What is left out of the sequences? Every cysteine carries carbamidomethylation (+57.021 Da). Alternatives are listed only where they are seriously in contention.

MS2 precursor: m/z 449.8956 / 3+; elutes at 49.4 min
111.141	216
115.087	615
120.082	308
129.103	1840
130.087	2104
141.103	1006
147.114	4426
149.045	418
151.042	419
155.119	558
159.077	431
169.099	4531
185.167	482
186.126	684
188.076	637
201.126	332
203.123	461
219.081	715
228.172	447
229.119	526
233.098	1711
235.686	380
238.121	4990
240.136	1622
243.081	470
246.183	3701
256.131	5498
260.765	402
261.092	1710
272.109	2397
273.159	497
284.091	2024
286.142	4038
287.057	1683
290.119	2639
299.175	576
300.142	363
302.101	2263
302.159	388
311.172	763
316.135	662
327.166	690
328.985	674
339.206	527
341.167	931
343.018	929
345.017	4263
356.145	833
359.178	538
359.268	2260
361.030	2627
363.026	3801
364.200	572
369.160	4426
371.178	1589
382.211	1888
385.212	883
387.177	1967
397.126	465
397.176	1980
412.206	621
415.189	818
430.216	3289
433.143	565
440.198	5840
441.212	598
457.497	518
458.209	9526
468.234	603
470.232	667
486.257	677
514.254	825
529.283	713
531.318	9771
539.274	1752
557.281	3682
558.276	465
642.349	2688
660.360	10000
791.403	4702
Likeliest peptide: PASMAVMEGDLVK
Certainty: very high
Close rivals: nothing close
Monoisotopic mass: 1346.6574 Da | Mass error: +5.6 ppm | Intensity explained: 72% | Protein: Rho GTPase-activating protein 17 (ARHGAP17, Q68EM7) | Protein's organism: Homo sapiens | Residues the ladder does not order: P1-A2, M4-A5, G9-D10
Ion assignments:
129.10	y1-H2O
130.09	y1-NH3
141.10	a2
147.11	y1
159.08	int AS
169.10	b2
201.13	int DL-CO
219.08	int SM
228.17	y2-H2O
229.12	int DL
233.10	int ME-CO
238.12	b3-H2O
243.08	int ME-H2O
246.18	y2
256.13	b3
261.09	int ME
272.11	int ASM-H2O
284.09	int EGD-H2O
286.14	int GDL
290.12	int ASM
302.10	int EGD
359.27	y3
369.16	b4-H2O
385.21	int GDLV
415.19	int EGDL
430.22	a5
433.14	int MEGD
440.20	b5-H2O
458.21	b5
529.28	a6
531.32	y5
539.27	b6-H2O
557.28	b6
642.35	y6-H2O
660.36	y6
791.40	y7

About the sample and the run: The specimen is from Homo sapiens. Digestion was done with trypsin. Fragmentation by HCD.